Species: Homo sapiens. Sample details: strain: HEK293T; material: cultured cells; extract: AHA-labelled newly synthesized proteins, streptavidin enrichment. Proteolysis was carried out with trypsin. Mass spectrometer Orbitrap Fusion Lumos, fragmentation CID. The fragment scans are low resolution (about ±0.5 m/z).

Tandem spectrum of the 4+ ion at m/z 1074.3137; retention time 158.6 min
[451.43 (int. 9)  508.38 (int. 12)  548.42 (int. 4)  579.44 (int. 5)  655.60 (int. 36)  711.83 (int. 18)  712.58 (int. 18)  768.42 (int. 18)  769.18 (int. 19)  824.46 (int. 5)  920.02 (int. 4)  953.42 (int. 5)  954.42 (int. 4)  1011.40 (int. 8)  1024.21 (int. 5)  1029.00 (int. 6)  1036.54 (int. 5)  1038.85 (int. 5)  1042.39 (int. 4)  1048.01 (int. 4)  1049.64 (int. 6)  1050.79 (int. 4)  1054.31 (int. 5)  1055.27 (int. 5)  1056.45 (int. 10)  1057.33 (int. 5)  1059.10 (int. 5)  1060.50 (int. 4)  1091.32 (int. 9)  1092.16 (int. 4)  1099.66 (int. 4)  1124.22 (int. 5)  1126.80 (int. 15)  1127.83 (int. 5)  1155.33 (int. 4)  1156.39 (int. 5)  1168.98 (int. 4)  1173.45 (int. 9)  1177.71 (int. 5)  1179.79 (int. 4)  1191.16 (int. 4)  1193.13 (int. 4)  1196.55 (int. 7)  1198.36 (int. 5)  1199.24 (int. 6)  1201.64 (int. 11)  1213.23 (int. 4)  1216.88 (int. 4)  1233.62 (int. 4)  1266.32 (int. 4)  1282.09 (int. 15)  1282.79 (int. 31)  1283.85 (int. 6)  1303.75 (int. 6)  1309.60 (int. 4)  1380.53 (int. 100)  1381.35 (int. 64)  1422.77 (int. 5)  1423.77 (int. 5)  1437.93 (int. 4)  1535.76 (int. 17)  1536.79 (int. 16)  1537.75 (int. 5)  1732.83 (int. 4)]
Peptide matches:
1) [TMTpro]-AEDGFEDQILIPVPAPAGGDDDYIEQTLVTVAAAGK[TMTpro] | 90%
Theoretical neutral mass: 4293.2190 Da
Matched intensity: 45%
Bond coverage: 12 of 35
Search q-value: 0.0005
Residues the ladder does not order: A1-F5, D7-Q8, P12-V13, A15-G19, D20-A33
Annotation: y1 = 451.43, y2 = 508.38, y3 = 579.44, b9²⁺ = 655.60, b10²⁺ = 711.83, b11²⁺ = 768.42, b5 = 824.46, b6 = 953.42, b19²⁺ = 1091.32, b8 = 1196.55, y10-H2O = 1216.88, y22²⁺ = 1233.62, y23²⁺ = 1282.09, b9 = 1309.60, y25²⁺ = 1380.53, b10 = 1422.77, b10 M+1 = 1423.77, b11 = 1535.76, b11 M+1 = 1536.79